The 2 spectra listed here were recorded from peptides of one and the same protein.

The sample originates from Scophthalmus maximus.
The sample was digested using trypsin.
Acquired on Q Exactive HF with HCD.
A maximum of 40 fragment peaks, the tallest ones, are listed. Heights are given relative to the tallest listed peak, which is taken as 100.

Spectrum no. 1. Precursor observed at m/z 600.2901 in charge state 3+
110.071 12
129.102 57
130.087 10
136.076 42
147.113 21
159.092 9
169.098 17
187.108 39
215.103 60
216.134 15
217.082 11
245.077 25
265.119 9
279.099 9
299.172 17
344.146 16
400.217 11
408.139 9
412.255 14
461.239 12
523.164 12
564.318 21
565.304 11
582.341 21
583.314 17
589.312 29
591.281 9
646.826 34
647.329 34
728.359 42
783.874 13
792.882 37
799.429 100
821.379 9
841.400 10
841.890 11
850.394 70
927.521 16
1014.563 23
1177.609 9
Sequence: VDEYDYSKPLQGQEK (very high)
Fragment ions: y1 +K 147.113, y4 +GQE 461.239, y7 +PLQ 799.429, y7 2+ 400.217, y8 +K 927.521, y9 +S 1014.563, y10 +Y 1177.609, y10 2+ 589.312, y11 2+ +D 646.826, y12 2+ +Y 728.359, y13 2+ +E 792.882, y14 2+ +D 850.394, b2 +VD 215.103, b3 +E 344.146, y1-H2O 129.102, y1-NH3 130.087, y13-H2O 2+ 783.874, y14-H2O 2+ 841.400, y14-NH3 2+ 841.890, a2 187.108, int. SK 216.134, int. DE-CO 217.082, int. DE 245.077, int. YD 279.099, int. LQG 299.172, int. DEY 408.139, int. DEYD 523.164, imm Y 136.076, y11 2+ isotope 647.329

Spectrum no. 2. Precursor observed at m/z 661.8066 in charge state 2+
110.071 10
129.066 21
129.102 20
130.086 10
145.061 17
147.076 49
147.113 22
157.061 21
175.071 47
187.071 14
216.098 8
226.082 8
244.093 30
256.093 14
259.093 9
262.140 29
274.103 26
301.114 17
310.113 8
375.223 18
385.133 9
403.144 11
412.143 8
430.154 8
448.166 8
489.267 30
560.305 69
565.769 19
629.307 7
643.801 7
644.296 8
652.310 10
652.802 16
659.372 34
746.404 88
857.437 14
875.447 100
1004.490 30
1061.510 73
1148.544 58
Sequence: SSSGEESVANLDK (very high)
Fragment ions: y1 +K 147.113, y2 +D 262.140, y3 +L 375.223, y4 +N 489.267, y5 +A 560.305, y6 +V 659.372, y7 +S 746.404, y8 +E 875.447, y9 +E 1004.490, y10 +G 1061.510, y11 +S 1148.544, b2 +SS 175.071, b5 +SGE 448.166, y1-H2O 129.102, y1-NH3 130.086, y8-H2O 857.437, y11-H2O 2+ 565.769, b2-H2O 157.061, b3-H2O 244.093, b4-H2O 301.114, b5-H2O 430.154, a2 147.076, precursor-H2O 2+ 652.802, int. SG 145.061, int. GE 187.071, int. SGE-H2O 256.093, int. EE 259.093, int. SGE 274.103, int. SGEE 403.144

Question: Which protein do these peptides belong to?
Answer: Succinate dehydrogenase [ubiquinone] flavoprotein subunit, mitochondrial (sdha, A0A8D3BMB4).

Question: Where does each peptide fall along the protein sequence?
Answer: SSSGEESVANLDK (488-500), VDEYDYSKPLQGQEK (603-617).

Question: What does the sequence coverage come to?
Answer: They cover 28 of 666 residues (4%).